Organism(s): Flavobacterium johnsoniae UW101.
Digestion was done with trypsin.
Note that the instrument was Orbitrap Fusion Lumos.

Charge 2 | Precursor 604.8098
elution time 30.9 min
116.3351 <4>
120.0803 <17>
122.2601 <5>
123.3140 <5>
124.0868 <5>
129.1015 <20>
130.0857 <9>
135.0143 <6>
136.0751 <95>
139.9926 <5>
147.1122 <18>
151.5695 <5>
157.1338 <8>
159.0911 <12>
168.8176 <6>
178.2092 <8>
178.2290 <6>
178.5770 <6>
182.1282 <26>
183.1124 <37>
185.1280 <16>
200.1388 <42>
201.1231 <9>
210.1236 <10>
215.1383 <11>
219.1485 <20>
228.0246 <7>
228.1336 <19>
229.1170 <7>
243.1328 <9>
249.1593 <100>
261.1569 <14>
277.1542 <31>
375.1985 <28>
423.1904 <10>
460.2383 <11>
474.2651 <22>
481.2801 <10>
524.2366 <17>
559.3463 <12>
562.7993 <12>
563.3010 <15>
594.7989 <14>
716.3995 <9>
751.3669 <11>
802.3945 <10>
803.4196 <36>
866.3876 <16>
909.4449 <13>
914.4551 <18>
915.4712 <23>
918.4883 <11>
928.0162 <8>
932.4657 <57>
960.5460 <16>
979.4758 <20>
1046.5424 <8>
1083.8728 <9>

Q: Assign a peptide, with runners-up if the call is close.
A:
1. YLESIEVNNK (almost certain, 99%)

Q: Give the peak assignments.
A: 147.1122 is y(1) | 261.1569 is y(2) | 375.1985 is y(3) | 474.2651 is y(4) | 716.3995 is y(6) | 803.4196 is y(7) | 932.4657 is y(8) | 277.1542 is b(2) | 129.1015 is y(1)-H2O | 130.0857 is y(1)-NH3 | 914.4551 is y(8)-H2O | 249.1593 is a(2) | 183.1124 is int SI-H2O | 201.1231 is int SI | 215.1383 is int LE-CO | 229.1170 is int EV | 243.1328 is int LE | 136.0751 is imm Y
Another precursor seems to contribute: QVLDNLTM[Oxidation]EK (2+), giving 228.1336 is b(2) | 423.1904 is y(3) | 524.2366 is y(4) | 751.3669 is y(6) | 866.3876 is y(7) | 979.4758 is y(8)